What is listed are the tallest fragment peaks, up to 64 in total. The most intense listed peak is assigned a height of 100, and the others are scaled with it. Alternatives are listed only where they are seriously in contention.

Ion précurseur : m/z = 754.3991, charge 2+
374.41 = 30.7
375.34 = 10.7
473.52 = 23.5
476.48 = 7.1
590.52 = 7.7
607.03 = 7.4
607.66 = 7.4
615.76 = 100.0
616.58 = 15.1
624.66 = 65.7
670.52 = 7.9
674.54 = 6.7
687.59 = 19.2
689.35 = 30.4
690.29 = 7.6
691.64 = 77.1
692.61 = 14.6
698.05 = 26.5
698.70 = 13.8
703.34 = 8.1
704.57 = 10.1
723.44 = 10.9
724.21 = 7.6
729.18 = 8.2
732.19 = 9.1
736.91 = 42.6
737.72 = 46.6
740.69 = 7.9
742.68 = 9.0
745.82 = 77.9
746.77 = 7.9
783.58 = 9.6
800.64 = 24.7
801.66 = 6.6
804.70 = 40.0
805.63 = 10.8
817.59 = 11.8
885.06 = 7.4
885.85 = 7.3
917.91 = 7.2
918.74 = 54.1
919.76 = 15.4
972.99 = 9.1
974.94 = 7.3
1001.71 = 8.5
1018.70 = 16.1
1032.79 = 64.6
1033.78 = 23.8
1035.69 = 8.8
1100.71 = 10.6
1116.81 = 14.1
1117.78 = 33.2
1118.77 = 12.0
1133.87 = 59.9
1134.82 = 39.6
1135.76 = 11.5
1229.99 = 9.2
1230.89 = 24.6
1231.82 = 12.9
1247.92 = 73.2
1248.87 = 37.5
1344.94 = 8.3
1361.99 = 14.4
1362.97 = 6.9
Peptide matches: {"IFNTNNLW(+31.99)VNLK": 0.90}
Error: +0.4 ppm
Intensity explained: 62%
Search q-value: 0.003
Neutral mass: 1506.784 Da
Stretches of unproven order: N10-L11
Peak assignments:
745.82 → precursor-H2O^2
691.64 → y5
1247.92 → y10
624.66 → y10^2
1032.79 → y8
1133.87 → y9
918.74 → y7
804.70 → y6
1117.78 → b9-NH3
374.41 → y3
698.05 → y11^2
800.64 → b7-NH3
1230.89 → b10-H2O or y10-NH3
1033.78 → y8 13C
473.52 → y4
687.59 → b6-NH3
1018.70 → b8-NH3
919.76 → y7 13C
692.61 → y5 13C
1361.99 → b11
1116.81 → b9-H2O or y9-NH3
1118.77 → b9-NH3 13C
817.59 → b7
805.63 → y6 13C
704.57 → b6
1035.69 → b8
1344.94 → b11-NH3
590.52 → b5
476.48 → b4
1362.97 → b11 13C
674.54 → y5-NH3
801.66 → b7-NH3 13C

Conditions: The biological source of the sample is Selaginella moellendorffii. The sample: run type: fraction series; material: green tissue; extract: native protein extract, size exclusion chromatography; fraction: SEC fraction 26. Cleaved with trypsin. These spectra were measured on Orbitrap Fusion Lumos. Fragment masses are of low resolution, good to about 0.5 m/z.